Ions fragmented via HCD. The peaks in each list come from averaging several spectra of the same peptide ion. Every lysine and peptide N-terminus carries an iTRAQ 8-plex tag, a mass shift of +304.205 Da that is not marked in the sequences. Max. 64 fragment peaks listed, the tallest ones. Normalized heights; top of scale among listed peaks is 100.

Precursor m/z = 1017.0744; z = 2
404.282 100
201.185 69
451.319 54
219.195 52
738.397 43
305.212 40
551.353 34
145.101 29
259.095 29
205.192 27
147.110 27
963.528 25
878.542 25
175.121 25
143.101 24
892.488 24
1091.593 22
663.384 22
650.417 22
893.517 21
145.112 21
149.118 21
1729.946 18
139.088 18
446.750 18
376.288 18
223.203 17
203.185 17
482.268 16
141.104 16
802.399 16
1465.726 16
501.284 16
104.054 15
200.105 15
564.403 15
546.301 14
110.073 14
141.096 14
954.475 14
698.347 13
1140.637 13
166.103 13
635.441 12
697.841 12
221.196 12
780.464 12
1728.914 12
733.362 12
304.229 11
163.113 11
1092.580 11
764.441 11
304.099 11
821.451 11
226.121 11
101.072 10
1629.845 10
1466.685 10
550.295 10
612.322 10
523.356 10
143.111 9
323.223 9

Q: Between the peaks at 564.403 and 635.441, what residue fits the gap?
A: The interval measures 71.038 and matches alanine (A), residue mass 71.037.

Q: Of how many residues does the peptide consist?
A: 12 residues.

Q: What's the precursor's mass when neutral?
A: Mass (neutral) 2032.134 Da, computed as (m/z − 1.00728) × 2.

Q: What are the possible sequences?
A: VFVEVFDEEALK, confident

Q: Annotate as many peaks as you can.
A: cleaved tag (305.212); a1 (376.288); b1 (404.282); y1 (451.319); a2 (523.356); b2 (551.353); y2 (564.403); y3 (635.441); b3 (650.417); b5 (878.542); y5 (893.517); b7 (1140.637); y11 (1629.845)

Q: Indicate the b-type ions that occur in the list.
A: b1, b2, b3, b5 and b7.